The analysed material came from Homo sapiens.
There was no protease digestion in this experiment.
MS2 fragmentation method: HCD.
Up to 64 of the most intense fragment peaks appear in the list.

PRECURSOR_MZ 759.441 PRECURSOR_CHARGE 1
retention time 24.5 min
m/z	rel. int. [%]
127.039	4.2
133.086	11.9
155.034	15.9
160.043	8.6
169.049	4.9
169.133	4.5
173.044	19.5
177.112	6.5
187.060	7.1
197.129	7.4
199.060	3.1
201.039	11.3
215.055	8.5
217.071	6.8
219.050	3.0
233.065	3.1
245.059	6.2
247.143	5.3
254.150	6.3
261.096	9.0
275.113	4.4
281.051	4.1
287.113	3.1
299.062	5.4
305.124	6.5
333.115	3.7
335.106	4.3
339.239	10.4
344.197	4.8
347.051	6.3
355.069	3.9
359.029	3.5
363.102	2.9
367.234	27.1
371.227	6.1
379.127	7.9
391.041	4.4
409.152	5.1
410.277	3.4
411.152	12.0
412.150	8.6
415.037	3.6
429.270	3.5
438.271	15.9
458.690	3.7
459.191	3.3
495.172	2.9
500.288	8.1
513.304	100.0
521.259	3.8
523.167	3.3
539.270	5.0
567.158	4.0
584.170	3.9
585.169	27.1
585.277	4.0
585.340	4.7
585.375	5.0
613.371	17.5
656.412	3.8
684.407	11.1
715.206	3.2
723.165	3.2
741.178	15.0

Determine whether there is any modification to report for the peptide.
No reportable modification.

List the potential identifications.
FVPVGIAG [0.98]

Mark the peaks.
b2 at 247.14 | internal PVG at 254.15 | b3 at 344.20 | internal PVGI at 367.23 | internal PVGIA at 438.27 | b5 at 500.29 | y6 at 513.30 | a6 at 585.38 | b6 at 613.37 | a7 at 656.41 | b7 at 684.41

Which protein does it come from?
HIG1 domain family member 1A, mitochondrial (HIGD1A, Q9Y241), residues 29 to 36.

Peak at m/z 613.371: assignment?
m/z 613.371 is b6: the first 6 residues (FVPVGI), charge 1+.